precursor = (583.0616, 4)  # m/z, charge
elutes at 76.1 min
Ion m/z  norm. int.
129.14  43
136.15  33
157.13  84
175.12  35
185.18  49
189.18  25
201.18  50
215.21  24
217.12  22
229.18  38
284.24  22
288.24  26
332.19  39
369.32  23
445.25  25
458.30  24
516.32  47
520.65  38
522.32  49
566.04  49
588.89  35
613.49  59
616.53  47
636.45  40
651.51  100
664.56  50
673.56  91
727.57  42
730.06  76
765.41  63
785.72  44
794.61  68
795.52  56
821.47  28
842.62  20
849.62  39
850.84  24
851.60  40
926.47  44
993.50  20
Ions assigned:
  284.24 y2 +HK
  458.30 y7^2
  566.04 y9^2 +TN
  616.53 y10^2 +T
  673.56 y11^2 +N
  730.06 y12^2 +L
  794.61 y13^2 +E
  185.18 b2 +AL
  288.24 b3 +C
  516.32 b5 +LD
  129.14 y1-18
  522.32 y4-18
  157.13 a2
Possible peptides: {"ALCLDLLELNTTNEVFKQHK": "99%"}
Mods: none | Theoretical neutral mass: 2328.2148 Da | Share of listed intensity explained: 39% | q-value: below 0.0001 | Organism: Mus musculus | Neutral mass: 2328.217 Da | Stretches of unproven order: A1-L2, L4-D5, T12-N13, E14-Q18, H19-K20

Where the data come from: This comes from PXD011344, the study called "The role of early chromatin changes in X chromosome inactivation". Material from Mus musculus was analysed. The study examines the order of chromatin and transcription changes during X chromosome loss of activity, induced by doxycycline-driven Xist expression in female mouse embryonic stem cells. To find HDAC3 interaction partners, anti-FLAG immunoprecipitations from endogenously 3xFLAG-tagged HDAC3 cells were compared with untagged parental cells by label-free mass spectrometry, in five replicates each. The sample: strain: TX1072 female embryonic stem cell line or derived clone; material: embryonic stem cell nuclear extract; extract: anti-FLAG immunoprecipitation, on-bead digest. Protease for the digest: trypsin. Instrument = Orbitrap Fusion; fragmentation = HCD. Fragment masses are of low resolution, good to about 0.5 m/z.